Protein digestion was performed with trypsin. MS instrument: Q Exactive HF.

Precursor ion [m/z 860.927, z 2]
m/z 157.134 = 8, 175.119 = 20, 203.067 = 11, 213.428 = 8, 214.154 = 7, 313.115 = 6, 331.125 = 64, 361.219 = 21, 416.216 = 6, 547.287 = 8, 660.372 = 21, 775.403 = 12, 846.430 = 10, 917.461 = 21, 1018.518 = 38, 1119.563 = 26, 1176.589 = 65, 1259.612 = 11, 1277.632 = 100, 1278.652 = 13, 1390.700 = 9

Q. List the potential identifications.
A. SDQITGTTAADIADSVR, 0.90

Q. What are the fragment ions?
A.
y1 175.119
y3 361.219
y5 547.287
y6 660.372
y7 775.403
y8 846.430
y9 917.461
y10 1018.518
y11 1119.563
y12 1176.589
y13 1277.632
y14 1390.700
b2 203.067
b3 331.125
y13-H2O 1259.612
b3-H2O 313.115